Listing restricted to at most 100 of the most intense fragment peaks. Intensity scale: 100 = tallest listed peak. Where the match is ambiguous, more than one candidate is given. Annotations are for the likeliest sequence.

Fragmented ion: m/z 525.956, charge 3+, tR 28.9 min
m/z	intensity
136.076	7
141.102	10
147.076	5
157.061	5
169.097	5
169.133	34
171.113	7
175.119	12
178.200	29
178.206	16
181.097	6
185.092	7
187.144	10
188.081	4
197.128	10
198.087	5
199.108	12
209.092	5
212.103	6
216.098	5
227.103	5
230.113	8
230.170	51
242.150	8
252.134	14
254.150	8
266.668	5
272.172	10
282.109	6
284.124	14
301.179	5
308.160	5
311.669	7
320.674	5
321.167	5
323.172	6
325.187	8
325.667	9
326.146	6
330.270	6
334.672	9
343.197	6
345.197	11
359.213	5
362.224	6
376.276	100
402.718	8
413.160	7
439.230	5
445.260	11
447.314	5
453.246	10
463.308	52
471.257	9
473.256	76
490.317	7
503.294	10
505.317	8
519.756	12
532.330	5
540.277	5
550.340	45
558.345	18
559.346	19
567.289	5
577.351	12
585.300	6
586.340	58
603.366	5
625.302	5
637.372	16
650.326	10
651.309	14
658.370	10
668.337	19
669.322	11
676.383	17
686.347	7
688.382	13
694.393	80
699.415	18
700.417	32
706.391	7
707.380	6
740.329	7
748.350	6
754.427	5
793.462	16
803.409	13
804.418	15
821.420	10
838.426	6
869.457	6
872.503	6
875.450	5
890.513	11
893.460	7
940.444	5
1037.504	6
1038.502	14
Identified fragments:
m/z 212.103: b2-18
m/z 230.113: b2
m/z 230.170: intact tag
m/z 254.150: internal PVG
m/z 266.668: y3-18^2
m/z 325.187: b3-18
m/z 343.197: b3
m/z 376.276: y1
m/z 453.246: b4-18
m/z 463.308: y2
m/z 471.257: b4
m/z 532.330: y3-18
m/z 550.340: y3
m/z 567.289: b5-18
m/z 585.300: b5
m/z 637.372: y4
m/z 668.337: b6-18
m/z 669.322: b6-17
m/z 676.383: y5-18
m/z 686.347: b6
m/z 694.393: y5
m/z 793.462: y6
m/z 872.503: y7-18
m/z 890.513: y7
Candidates, best first: {"QTLQNTPVGSSSK(tmt)": "99%"}
Elemental formula: C63[13C]4H115N18[15N]O24 | Monoisotopic mass: 1574.8467 Da | Share of listed intensity explained: 38% | Backbone bonds with an ion: 11 of 12 | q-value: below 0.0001 | Source protein: Protein transport protein Sec16A (Sec16a, E9QAT4) | Position in protein: 59-71 | Protein's organism: Mus musculus | Neutral mass: 1574.846 Da | Residues the ladder does not order: Q1-T2

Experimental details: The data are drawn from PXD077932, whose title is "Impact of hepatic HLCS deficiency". The specimen is from Mus musculus. Sample conditions: run type: fraction series; material: liver; genotype: Hlcs floxed; time: 24 h fasted; tmt mix: eGFP-injected control and iCre-injected Hlcs liver knockout; fraction: 12. The digest was prepared with trypsin. Instrument: Orbitrap Fusion Lumos; fragmentation: HCD.